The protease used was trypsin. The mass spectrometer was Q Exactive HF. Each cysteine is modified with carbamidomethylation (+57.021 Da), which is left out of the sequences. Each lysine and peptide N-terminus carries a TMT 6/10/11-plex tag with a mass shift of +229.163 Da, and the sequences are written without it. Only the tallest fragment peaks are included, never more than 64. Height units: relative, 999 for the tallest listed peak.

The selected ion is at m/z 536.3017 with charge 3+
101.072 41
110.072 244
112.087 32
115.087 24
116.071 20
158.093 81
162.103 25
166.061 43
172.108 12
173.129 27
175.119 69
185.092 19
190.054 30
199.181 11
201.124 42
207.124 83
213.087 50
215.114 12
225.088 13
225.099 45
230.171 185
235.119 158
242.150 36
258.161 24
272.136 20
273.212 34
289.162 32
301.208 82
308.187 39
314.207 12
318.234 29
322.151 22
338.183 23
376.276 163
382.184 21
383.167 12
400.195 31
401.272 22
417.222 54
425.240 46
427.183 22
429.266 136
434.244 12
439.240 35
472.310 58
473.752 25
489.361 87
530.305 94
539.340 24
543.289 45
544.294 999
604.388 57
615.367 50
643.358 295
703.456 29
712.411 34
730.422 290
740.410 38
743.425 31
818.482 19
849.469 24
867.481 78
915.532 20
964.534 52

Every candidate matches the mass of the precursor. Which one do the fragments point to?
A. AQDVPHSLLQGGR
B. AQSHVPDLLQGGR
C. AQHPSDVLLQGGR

Option A, AQDVPHSLLQGGR. Ion types: b and y; matched: 14 for A, 8 for B and 6 for C.

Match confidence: 99%
Assigned peaks: 101.07 [imm(Q)], 110.07 [imm(H)], 112.09 [imm(R-NH3)], 158.09 [y1-NH3], 173.13 [SL-CO internal], 175.12 [y1], 201.12 [SL internal], 207.12 [PH-CO internal], 215.11 [y2-NH3], 225.10 [HS internal], 230.17 [tag ion], 235.12 [PH internal], 242.15 [LQ internal], 272.14 [y3-NH3], 273.21 [a1], 289.16 [y3], 301.21 [b1], 314.21 [SLL internal], 322.15 [PHS internal], 338.18 [HSL internal], 400.20 [y4-NH3], 401.27 [a2], 417.22 [y4], 425.24 [y8-H2O 2+], 429.27 [b2], 434.24 [y8 2+], 439.24 [b6 2+], 473.75 [b7-H2O 2+], 530.31 [y5], 544.29 [b3], 615.37 [a4], 643.36 [b4], 712.41 [y7-H2O], 730.42 [y7], 740.41 [b5], 849.47 [y8-H2O], 867.48 [y8], 964.53 [y9]